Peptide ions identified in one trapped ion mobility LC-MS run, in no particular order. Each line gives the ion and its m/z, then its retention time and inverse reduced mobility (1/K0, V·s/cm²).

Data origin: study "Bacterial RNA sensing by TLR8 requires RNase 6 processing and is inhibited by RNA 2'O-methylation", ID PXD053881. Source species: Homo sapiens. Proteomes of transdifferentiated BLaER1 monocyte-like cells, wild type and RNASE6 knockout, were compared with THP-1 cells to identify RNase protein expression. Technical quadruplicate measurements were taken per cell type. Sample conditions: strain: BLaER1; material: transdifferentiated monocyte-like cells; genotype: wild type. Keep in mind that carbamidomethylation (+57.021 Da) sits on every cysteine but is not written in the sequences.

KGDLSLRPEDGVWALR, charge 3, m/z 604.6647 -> 1/K0 0.865, RT 58.7 min
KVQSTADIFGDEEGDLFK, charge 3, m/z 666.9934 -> 1/K0 0.861, RT 69.5 min
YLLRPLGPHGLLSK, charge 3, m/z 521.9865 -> 1/K0 0.874, RT 52.4 min
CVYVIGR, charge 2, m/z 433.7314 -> 1/K0 0.809, RT 25.9 min
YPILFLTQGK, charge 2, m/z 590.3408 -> 1/K0 0.887, RT 72.2 min
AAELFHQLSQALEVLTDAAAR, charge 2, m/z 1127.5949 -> 1/K0 1.277, RT 94.8 min
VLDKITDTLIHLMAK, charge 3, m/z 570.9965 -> 1/K0 0.844, RT 84.6 min
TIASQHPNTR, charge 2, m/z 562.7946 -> 1/K0 0.878, RT 2.7 min
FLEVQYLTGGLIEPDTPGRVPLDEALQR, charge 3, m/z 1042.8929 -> 1/K0 1.050, RT 87.0 min
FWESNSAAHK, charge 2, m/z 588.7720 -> 1/K0 0.894, RT 10.0 min
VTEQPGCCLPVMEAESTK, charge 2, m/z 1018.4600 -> 1/K0 1.149, RT 50.5 min
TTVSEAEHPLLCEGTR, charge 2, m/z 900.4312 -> 1/K0 1.100, RT 31.5 min
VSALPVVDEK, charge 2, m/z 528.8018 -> 1/K0 0.852, RT 34.8 min
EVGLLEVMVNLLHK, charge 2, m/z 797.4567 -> 1/K0 1.086, RT 92.6 min
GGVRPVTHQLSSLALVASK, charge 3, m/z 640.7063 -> 1/K0 0.890, RT 46.2 min
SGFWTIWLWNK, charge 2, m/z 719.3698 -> 1/K0 0.962, RT 90.9 min
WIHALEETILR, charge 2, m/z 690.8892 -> 1/K0 0.965, RT 67.7 min
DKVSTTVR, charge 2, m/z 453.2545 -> 1/K0 0.787, RT 4.9 min
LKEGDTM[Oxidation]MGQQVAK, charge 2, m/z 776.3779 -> 1/K0 1.055, RT 29.5 min
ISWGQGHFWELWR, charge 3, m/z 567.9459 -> 1/K0 0.796, RT 82.0 min
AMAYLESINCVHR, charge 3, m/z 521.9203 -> 1/K0 0.814, RT 47.0 min